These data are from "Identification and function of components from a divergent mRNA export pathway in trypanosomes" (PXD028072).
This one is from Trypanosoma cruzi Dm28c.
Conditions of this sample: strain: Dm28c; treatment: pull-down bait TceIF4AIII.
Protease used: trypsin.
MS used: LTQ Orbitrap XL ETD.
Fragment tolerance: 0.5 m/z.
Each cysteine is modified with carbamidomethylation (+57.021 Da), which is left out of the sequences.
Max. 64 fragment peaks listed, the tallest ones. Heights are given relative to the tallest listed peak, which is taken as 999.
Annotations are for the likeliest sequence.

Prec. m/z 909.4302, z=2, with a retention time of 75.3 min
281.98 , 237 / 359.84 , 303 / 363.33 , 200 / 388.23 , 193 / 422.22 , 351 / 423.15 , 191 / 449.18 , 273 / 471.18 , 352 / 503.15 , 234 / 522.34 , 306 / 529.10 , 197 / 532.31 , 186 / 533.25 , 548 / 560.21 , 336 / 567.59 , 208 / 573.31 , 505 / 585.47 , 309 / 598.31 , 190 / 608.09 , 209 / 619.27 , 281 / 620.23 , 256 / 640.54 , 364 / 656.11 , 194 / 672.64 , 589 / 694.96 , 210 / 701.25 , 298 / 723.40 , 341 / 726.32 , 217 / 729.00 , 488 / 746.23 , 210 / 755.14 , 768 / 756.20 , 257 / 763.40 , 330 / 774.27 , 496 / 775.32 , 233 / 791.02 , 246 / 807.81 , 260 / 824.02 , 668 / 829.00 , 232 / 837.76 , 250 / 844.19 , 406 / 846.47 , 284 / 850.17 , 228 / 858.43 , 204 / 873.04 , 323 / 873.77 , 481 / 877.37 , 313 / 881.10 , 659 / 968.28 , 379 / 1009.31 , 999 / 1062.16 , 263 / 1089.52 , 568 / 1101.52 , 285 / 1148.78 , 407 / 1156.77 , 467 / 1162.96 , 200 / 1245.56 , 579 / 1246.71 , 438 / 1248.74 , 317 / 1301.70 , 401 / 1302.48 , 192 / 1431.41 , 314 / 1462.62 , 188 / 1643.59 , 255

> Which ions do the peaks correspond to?
573.31 [y5], 672.64 [y6 +V], 858.43 [y8 +EG], 1101.52 [y10 +DQ], 608.09 [y11++ +I], 1301.70 [y12 +S], 388.23 [b3 +[Formyl]-DPF], 1089.52 [b9], 1245.56 [b11 +GV], 1643.59 [b15], 829.00 [y15-H2O++], 1246.71 [b11 iso1]

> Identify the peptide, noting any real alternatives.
{"[Formyl]-DPFESIDQEGVGELVR": 0.90}

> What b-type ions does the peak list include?
b3, b9, b11 and b15.

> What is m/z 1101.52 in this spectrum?
m/z 1101.52 is assigned as y10, that is, the last 10 residues (DQEGVGELVR), charge 1+.